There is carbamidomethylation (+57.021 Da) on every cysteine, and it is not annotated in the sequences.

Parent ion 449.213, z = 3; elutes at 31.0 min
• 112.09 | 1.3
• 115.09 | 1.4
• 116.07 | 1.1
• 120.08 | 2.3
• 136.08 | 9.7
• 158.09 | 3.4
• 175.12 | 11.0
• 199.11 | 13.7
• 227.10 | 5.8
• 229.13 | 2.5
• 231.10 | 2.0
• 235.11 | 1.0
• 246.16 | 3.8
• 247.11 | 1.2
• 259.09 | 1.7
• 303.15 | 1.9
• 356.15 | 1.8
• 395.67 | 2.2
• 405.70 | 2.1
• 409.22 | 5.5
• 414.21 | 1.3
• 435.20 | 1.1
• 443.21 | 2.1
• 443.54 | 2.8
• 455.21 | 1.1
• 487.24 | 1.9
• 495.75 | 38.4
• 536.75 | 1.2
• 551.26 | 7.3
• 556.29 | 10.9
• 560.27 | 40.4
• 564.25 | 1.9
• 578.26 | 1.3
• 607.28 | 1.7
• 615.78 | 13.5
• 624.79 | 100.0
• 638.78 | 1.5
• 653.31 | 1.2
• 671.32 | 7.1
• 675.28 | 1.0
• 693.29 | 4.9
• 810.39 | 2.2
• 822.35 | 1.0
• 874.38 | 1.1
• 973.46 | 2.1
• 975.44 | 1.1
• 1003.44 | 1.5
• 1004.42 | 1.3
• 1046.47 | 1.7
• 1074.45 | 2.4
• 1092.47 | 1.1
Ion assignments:
- 175.12: y1+ +R
- 246.16: y2+ +A
- 409.22: y3+ +Y
- 556.29: y4+ +F
- 671.32: y5+ +D
- 414.21: y6++ +R
- 495.75: y7++ +Y
- 560.27: y8++ +E
- 624.79: y9++ +E
- 227.10: b2+ +PE
- 356.15: b3+ +E
- 395.67: b6++ +YRD
- 158.09: y1-NH3+
- 229.13: y2-NH3+
- 653.31: y5-H2O+
- 810.39: y6-NH3+
- 405.70: y6-NH3++
- 973.46: y7-NH3+
- 487.24: y7-NH3++
- 551.26: y8-H2O++
- 615.78: y9-H2O++
- 199.11: a2+
- 443.21: precursor-H2O+++
- 231.10: internal EE-CO
- 235.11: internal YA
- 259.09: internal EE
- 435.20: internal YRD
- 564.25: internal EYRD
- 578.26: internal EEYR
- 112.09: imm R-NH3
- 120.08: imm F
- 136.08: imm Y
- 443.54: precursor-H2O+++ isotope
Proposed peptide: PEEYRDFYAR [99%]
Matched intensity: 92%
Bond coverage: 9 of 9
Source protein: tRNA wybutosine-synthesizing protein 5 (TYW5, A2RUC4)
Residues: 290-299
Organism: Homo sapiens
Stretches of unproven order: none

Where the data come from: The sample was obtained from Homo sapiens. Tandem mass spectra were obtained by HCD.